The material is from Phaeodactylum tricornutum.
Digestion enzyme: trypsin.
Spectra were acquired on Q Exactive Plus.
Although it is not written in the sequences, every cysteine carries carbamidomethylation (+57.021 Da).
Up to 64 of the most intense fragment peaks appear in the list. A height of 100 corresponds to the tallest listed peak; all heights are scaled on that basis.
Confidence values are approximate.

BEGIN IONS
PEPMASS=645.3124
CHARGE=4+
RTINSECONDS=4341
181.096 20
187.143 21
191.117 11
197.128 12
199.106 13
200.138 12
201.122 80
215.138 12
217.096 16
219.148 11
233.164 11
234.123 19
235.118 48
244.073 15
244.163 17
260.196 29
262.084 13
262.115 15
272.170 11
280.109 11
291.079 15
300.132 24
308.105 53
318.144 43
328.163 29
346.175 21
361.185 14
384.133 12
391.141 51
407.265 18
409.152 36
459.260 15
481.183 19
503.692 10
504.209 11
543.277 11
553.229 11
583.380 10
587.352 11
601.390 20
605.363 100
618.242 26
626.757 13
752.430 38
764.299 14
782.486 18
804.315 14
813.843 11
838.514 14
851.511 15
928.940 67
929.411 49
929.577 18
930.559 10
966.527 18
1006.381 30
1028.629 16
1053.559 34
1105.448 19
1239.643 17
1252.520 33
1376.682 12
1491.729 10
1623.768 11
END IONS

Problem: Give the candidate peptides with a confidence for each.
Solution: TVFCTIPHMDHWSDVFPTFLK
Reliability: 99%
Lower-ranked matches: none

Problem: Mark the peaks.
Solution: 260.196 = y_2, 407.265 = y_3, 605.363 = y_5, 752.430 = y_6, 966.527 = y_8, 1053.559 = y_9, 1239.643 = y_10, 1376.682 = y_11, 1491.729 = y_12, 928.940 = y_15++, 201.122 = b_2, 587.352 = y_5-H2O, 328.163 = int(FPT-H2O), 346.175 = int(FPT), 384.133 = int(HMD), 391.141 = int(FCT-H2O), 409.152 = int(FCT), 459.260 = int(PTFL), 481.183 = int(PHMD), 618.242 = int(PHMDH)

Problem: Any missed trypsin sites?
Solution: Missed cleavages: none.

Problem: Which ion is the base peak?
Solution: At m/z 605.363 the ion is y_5, which denotes the last 5 residues (PTFLK), charge 1+.

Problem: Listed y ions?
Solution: y2, y3, y5, y6, y8, y9, y10, y11, y12 and y15.